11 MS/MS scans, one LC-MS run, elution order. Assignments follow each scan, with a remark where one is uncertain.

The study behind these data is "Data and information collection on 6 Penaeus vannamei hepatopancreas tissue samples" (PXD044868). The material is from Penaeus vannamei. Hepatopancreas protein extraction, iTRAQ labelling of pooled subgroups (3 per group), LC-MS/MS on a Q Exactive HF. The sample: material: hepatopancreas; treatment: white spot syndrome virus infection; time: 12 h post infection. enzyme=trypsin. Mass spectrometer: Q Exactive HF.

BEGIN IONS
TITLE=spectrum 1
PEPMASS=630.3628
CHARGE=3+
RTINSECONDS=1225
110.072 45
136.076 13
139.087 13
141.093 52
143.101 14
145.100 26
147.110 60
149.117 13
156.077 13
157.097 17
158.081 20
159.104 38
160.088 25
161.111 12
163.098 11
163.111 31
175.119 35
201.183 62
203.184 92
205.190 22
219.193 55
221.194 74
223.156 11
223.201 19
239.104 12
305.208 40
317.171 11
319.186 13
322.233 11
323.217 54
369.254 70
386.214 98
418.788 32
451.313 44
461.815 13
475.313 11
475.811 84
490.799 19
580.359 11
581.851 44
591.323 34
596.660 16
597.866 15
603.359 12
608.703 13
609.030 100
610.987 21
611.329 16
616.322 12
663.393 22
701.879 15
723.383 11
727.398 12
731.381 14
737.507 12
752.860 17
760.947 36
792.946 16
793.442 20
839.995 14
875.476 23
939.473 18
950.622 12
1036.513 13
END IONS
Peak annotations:
  305.208 tag ion
  369.254 b1^2+
  418.788 b2^2+
  451.313 y1
  475.811 b3^2+
  580.359 y2
  581.851 b5^2+
  609.030 prec-CH4SO^3+
  663.393 y3-CH4SO
  727.398 y3
  737.507 b1
  875.476 y5-CH4SO
  939.473 y5
  950.622 b3
  1036.513 y6-NH3
Possible identities:
#1 [iTRAQ8plex]-K[iTRAQ8plex]VNPDM[Oxidation]EK[iTRAQ8plex], 98%

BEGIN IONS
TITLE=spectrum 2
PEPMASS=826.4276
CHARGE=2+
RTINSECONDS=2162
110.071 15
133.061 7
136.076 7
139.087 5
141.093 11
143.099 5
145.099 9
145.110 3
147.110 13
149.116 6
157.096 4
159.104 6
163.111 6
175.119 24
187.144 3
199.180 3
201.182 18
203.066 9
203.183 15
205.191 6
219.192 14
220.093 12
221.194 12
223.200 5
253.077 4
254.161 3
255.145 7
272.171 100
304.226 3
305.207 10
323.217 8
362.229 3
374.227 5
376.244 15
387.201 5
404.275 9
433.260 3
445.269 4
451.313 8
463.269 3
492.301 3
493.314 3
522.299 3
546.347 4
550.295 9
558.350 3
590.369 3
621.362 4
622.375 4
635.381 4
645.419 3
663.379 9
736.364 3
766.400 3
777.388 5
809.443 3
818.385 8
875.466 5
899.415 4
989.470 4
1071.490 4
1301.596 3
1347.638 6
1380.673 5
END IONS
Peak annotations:
  136.076 imm(Y)
  175.119 y1
  254.161 y2-H2O
  255.145 y2-NH3
  272.171 y2
  387.201 y3
  522.299 a2
  550.295 b2
  635.381 a3
  663.379 b3
  777.388 y6
  875.466 b5
  989.470 y8
  1380.673 b9
Possible identities:
#1 [iTRAQ8plex]-AC[Propionamide]LPDYVQDPR, 75%

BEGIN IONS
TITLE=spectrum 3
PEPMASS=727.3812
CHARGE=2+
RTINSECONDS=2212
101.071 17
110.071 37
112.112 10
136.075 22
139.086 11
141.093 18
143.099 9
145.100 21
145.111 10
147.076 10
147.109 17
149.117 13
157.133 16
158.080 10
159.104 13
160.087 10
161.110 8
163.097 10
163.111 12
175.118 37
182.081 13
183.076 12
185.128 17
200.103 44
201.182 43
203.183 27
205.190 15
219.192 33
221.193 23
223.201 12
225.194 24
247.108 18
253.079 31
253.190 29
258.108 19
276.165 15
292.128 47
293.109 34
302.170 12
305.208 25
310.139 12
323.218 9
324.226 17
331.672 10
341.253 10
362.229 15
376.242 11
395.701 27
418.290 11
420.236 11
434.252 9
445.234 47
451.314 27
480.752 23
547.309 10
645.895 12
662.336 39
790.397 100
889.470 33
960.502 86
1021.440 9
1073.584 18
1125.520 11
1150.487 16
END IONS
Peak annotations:
  101.071 imm(Q)
  136.075 imm(Y)
  182.081 y1
  292.128 y2-H2O
  293.109 y2-NH3
  310.139 y2
  362.229 b1
  547.309 b3
  662.336 b4
  790.397 b5
  889.470 b6
  960.502 b7
  1073.584 b8
Possible identities:
#1 [iTRAQ8plex]-GNADQVALAQY, 99%

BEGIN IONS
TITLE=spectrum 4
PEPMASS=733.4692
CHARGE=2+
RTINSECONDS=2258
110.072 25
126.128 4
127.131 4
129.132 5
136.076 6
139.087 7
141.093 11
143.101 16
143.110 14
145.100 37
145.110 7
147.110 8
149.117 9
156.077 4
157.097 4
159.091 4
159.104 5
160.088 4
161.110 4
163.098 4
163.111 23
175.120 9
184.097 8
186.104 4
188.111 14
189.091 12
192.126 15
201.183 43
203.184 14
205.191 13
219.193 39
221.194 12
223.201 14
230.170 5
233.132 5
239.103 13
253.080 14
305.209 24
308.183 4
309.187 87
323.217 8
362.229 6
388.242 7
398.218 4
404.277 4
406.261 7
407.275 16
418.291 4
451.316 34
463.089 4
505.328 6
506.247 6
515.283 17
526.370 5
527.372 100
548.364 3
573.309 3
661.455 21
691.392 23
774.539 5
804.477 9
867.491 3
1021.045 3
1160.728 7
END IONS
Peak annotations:
  406.261 b1
  451.316 y1
  505.328 b2
  661.455 y3
  691.392 b4
  774.539 y4
  804.477 b5
Possible identities:
#1 [iTRAQ8plex]-TVADIPLK[iTRAQ8plex] isolated at M+1, 65%

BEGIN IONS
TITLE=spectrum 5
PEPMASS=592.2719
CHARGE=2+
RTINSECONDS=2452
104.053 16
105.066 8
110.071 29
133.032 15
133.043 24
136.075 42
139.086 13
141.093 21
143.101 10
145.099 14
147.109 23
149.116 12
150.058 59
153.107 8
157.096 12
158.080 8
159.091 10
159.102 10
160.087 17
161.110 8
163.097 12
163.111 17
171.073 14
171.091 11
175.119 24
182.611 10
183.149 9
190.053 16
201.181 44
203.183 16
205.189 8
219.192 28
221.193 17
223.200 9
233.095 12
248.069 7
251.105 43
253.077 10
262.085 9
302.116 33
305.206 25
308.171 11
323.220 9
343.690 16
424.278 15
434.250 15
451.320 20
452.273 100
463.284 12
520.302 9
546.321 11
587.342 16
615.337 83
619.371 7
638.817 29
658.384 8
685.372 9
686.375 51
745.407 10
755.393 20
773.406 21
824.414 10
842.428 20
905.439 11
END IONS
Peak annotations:
  104.053 imm(M)
  133.043 imm(C(cam))
  136.075 imm(Y)
  150.058 y1
  233.095 y2-H2O
  251.105 y2
  424.278 a1
  452.273 b1
  587.342 a2
  615.337 b2
  658.384 a3
  686.375 b3
  745.407 a4
  755.393 b4-H2O
  773.406 b4
Possible identities:
#1 [iTRAQ8plex]-FYASC[Carbamidomethyl]TM, 99%

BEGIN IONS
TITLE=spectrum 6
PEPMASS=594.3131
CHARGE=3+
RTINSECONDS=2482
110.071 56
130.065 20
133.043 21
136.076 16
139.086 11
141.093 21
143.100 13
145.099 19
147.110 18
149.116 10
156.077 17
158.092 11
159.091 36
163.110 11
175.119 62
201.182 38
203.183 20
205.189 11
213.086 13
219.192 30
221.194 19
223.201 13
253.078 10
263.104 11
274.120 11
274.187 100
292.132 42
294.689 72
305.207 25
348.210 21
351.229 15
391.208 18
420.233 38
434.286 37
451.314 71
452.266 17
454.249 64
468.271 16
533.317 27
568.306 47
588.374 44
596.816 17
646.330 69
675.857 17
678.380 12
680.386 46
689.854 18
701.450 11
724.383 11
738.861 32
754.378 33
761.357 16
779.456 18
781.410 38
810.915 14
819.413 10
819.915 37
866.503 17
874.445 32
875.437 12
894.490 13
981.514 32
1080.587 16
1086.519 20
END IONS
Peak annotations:
  158.092 y1-NH3
  159.091 imm(W)
  175.119 y1
  274.187 y2
  348.210 b3^2+
  454.249 b5^2+
  568.306 b7^2+
  596.816 b8^2+
  646.330 y5
  678.380 b3-NH3
  689.854 b9^2+
  754.378 b10^2+
  761.357 y6
  874.445 y7
  1086.519 y9
Possible identities:
#1 [iTRAQ8plex]-FSRPDIDGWEVR, 99%

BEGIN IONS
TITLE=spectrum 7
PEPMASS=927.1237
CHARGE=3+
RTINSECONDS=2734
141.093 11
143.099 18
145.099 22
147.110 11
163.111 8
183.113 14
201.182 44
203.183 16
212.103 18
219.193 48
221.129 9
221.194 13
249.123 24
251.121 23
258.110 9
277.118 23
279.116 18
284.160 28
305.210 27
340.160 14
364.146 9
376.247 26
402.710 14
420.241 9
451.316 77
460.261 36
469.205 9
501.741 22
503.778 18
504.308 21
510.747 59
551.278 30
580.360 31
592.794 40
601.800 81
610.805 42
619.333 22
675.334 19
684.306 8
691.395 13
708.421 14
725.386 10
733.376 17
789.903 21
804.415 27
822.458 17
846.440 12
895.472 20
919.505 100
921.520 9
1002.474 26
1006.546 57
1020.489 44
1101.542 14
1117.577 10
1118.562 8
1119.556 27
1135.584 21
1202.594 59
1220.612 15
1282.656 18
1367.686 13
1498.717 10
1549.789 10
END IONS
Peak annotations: -
Possible identities: no reliable match

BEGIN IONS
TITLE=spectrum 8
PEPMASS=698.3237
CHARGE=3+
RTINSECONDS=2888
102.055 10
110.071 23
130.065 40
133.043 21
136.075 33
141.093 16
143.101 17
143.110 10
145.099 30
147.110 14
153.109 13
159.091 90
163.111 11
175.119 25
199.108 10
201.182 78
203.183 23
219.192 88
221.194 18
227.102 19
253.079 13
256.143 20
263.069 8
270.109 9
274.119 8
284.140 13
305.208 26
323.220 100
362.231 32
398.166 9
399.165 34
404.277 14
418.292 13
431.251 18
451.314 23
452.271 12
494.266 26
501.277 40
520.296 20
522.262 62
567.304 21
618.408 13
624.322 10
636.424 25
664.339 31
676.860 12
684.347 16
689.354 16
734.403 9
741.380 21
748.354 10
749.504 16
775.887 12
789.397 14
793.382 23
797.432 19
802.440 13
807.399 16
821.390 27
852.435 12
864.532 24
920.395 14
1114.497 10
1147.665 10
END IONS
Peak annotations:
  102.055 imm(E)
  136.075 imm(Y)
  159.091 imm(W)
  175.119 y1
  501.277 y4
  567.304 b2
  624.322 b3
  664.339 y5
  793.382 y6
  852.435 b5
  1114.497 b7
Possible identities:
#1 [iTRAQ8plex]-FDGLDM[Oxidation]DWEYPTQR, 95%

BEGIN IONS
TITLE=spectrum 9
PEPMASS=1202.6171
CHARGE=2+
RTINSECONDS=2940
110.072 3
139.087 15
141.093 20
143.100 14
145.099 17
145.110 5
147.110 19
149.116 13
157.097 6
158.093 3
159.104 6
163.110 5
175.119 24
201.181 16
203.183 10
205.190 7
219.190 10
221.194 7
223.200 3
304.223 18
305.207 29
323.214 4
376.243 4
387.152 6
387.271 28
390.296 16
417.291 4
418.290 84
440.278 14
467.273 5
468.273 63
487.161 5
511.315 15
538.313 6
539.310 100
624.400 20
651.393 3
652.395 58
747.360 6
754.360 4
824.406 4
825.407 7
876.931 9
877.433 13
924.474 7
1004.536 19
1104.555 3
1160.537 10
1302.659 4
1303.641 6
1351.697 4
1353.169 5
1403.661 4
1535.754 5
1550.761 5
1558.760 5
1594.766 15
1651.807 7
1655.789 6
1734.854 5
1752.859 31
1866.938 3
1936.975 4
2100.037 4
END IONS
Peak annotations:
  110.072 imm(H)
  157.097 int GV
  440.278 a1
  468.273 b1
  511.315 a2
  539.310 b2
  624.400 a3
  652.395 b3
  747.360 y7
  876.931 y16^2+
  877.433 y16^2+ 13C
  924.474 y17-H2O^2+
  1160.537 y10
  1558.760 y14
  1655.789 y15
  1734.854 y16-H2O
  1752.859 y16
  1936.975 y18
Possible identities:
#1 [iTRAQ8plex]-YALPPGVLEHFETATRDPS, 65%

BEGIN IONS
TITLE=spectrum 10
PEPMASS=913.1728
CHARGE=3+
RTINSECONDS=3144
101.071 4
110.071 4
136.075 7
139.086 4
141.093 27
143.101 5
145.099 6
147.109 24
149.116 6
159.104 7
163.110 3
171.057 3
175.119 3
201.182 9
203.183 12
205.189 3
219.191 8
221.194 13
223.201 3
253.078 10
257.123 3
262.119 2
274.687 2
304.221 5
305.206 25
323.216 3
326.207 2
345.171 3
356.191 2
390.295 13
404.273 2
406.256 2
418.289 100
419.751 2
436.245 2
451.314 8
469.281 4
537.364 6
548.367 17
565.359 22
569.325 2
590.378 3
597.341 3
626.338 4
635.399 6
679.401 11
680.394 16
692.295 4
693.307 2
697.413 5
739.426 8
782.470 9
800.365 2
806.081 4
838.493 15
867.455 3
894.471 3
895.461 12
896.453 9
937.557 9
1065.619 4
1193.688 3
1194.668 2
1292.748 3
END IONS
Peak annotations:
  101.071 imm(Q)
  136.075 imm(Y)
  274.687 y2^2+
  406.256 b1
  451.314 y1
  548.367 y2
  569.325 b2
  626.338 b3
  635.399 y3
  739.426 b4
  782.470 y4
  838.493 b5
  937.557 b6
  1065.619 b7
  1193.688 b8
  1292.748 b9
Possible identities:
#1 [iTRAQ8plex]-TYGLVVQQVYDQGTVFSPK[iTRAQ8plex], 99%

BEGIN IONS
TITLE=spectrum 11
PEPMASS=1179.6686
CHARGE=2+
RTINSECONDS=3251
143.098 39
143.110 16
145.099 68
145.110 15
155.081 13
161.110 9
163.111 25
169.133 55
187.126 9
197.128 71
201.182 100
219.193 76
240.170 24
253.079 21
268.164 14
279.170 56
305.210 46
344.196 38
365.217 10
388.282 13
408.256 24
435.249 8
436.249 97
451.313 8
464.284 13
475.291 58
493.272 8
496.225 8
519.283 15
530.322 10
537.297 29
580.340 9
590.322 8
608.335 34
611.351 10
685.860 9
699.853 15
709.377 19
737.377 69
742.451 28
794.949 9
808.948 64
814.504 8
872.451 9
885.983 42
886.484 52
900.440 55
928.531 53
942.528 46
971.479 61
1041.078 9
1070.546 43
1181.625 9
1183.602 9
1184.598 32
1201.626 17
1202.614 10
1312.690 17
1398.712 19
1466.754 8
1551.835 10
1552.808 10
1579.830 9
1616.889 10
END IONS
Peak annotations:
  155.081 int PG
  169.133 int PV-CO
  197.128 int PV
  268.164 int PGI
  279.170 y2
  305.210 tag ion
  344.196 int PVF
  365.217 int PGIP
  408.256 a1
  436.249 b1
  464.284 int PGIPV
  475.291 y4
  519.283 b2-H2O
  537.297 b2
  580.340 a3
  590.322 b3-H2O
  608.335 b3
  611.351 int PGIPVF
  737.377 b4
  742.451 y7
  808.948 b9^2+
  872.451 a5
  885.983 b11^2+
  886.484 b11^2+ 13C
  900.440 b5
  942.528 b12^2+
  971.479 b6
  1070.546 b7
  1184.598 b8
  1616.889 b9
Possible identities:
#1 [iTRAQ8plex]-MTAEYAVNK[iTRAQ8plex]PGIPVFL, 99%